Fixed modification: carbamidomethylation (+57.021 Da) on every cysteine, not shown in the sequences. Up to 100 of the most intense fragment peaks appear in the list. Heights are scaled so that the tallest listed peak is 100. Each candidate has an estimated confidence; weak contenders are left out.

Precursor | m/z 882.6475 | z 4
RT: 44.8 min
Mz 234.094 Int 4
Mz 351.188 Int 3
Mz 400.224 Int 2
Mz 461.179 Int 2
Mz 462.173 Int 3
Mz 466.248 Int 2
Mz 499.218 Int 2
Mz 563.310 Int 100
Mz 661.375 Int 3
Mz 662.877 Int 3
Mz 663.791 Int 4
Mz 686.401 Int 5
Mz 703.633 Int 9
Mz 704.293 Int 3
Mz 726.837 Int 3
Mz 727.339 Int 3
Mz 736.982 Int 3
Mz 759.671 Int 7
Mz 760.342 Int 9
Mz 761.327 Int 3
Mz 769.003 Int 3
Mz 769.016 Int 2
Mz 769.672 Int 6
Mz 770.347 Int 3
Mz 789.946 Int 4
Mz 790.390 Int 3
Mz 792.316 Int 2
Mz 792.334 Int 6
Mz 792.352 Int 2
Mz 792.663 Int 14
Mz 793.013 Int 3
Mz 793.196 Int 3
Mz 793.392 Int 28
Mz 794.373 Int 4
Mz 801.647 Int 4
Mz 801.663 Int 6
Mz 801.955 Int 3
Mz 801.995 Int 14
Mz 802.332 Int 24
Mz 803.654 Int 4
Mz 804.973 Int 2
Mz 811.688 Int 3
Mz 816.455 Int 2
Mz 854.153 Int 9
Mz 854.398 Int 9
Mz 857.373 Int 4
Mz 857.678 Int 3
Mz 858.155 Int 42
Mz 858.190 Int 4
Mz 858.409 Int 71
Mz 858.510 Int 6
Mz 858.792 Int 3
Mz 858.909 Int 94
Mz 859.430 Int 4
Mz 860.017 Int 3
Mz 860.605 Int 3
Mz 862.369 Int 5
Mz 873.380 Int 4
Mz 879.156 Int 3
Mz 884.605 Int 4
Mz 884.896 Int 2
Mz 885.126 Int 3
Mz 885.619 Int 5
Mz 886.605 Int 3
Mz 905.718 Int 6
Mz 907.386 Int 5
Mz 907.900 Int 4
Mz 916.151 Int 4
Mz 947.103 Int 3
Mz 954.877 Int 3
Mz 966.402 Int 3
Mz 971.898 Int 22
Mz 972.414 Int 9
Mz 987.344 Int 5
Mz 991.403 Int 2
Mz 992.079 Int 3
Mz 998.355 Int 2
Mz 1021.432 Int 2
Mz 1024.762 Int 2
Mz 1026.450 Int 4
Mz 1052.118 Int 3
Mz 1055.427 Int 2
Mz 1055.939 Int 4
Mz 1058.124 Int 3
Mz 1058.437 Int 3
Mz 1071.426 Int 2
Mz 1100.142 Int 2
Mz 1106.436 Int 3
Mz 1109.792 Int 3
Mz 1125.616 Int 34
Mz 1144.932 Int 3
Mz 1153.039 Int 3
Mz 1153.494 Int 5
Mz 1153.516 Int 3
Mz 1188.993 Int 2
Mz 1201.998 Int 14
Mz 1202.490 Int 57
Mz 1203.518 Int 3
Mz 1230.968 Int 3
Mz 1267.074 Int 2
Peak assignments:
686.401,y6
1125.616,y10
563.310,y10(2+)
661.375,y12(2+)
793.392,y14(2+)
1153.039,y20(2+)
769.016,y20(3+)
1267.074,y22(2+)
351.188,b3
726.837,b12(2+)
907.386,b15(2+)
971.898,b16(2+)
1201.998,b20(2+)
801.663,b20(3+)
858.155,precursor-H3PO4(4+)
461.179,internal-PS[Phospho]PV
727.339,b12(2+) iso1
801.995,b20(3+) iso1
802.332,b20(3+) iso2
858.409,precursor-H3PO4(4+) iso1
First choice: GHREEEQEDLTKDMDEPS[Phospho]PVPNVEEVTLPK, probability 0.90
Modifications: phosphorylation on S18; Explained intensity: 46%; Backbone bonds with an ion: 9 of 29; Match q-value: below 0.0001; Precursor neutral mass: 3526.561 Da

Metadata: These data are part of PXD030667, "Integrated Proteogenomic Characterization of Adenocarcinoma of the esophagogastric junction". Sample: Homo sapiens. Digestion: trypsin. Source instrument: autoflex.